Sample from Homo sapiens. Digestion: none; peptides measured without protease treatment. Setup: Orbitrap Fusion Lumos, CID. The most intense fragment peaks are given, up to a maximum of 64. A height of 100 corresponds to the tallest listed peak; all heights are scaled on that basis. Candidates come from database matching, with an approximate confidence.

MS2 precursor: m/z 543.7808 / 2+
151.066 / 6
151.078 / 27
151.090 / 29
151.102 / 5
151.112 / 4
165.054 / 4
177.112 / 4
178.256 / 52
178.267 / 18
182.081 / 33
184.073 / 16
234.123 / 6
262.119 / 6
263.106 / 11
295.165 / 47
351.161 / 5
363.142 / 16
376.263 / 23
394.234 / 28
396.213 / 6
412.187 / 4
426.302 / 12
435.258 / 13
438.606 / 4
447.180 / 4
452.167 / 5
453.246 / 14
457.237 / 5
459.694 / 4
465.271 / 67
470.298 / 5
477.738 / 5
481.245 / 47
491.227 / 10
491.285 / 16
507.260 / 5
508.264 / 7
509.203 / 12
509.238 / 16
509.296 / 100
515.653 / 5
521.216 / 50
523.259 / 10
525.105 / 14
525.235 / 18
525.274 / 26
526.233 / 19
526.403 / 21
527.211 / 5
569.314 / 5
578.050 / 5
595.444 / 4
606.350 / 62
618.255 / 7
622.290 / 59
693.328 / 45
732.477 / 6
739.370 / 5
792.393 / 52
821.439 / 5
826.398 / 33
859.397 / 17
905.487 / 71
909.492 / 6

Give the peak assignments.
- y1, 182.081
- y2, 295.165
- y3, 394.234
- y4, 491.285
- b6, 693.328
- y6, 739.370
- b7, 792.393
- y7, 826.398
- b8, 905.487

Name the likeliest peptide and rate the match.
FLSTM[+15.9949]PVLY (0.99)

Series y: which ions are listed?
y1, y2, y3, y4, y6 and y7.